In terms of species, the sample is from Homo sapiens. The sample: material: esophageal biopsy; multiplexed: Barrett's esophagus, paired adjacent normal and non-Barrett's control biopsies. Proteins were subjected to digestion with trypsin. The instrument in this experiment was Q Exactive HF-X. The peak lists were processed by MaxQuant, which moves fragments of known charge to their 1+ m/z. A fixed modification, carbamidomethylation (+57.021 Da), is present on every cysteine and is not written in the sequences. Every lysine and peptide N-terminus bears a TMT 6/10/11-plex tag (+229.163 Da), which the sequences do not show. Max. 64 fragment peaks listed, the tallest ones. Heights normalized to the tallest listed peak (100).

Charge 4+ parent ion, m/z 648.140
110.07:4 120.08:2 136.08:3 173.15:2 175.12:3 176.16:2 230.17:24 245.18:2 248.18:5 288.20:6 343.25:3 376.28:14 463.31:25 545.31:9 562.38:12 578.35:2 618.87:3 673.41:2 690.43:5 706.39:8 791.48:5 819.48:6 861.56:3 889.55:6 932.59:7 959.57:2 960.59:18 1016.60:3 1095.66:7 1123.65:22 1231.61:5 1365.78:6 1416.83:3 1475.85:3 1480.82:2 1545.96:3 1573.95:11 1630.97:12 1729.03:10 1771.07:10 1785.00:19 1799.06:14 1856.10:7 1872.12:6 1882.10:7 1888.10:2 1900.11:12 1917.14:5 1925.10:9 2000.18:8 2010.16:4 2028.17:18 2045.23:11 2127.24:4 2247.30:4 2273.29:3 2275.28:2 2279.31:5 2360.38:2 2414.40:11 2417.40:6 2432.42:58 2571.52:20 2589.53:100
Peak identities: 376.28 (y1 +K) | 463.31 (y2 +S) | 562.38 (y3 +V) | 690.43 (y4 +Q) | 791.48 (y5 +T) | 959.57 (y7 +PA) | 1016.60 (y8 +G) | 2045.23 (y13) | 2247.30 (y15 +SD) | 343.25 (b1 +I) | 545.31 (b3 +SD) | 1573.95 (b8) | 1630.97 (b9 +G) | 1799.06 (b11 +PA) | 1900.11 (b12 +T) | 2028.17 (b13 +Q) | 2127.24 (b14 +V) | 673.41 (y4-NH3) | 1882.10 (b12-H2O) | 2010.16 (b13-H2O) | 1545.96 (a8) | 1771.07 (a11) | 1872.12 (a12) | 2000.18 (a13) | 2589.53 (p) | 230.17 (cleaved tag)
Matches: {"ISDGKKQEGPATQVSK": "99%"}
PTMs: only the fixed ones; Monoisotopic mass: 2588.5309 Da; Intensity explained: 53%; Bonds covered: 9 of 15; Source protein: Treacle protein (TCOF1, Q13428); Taxon: Homo sapiens; Order not fixed by the main ion series: S2-D3, G4-E8, P10-A11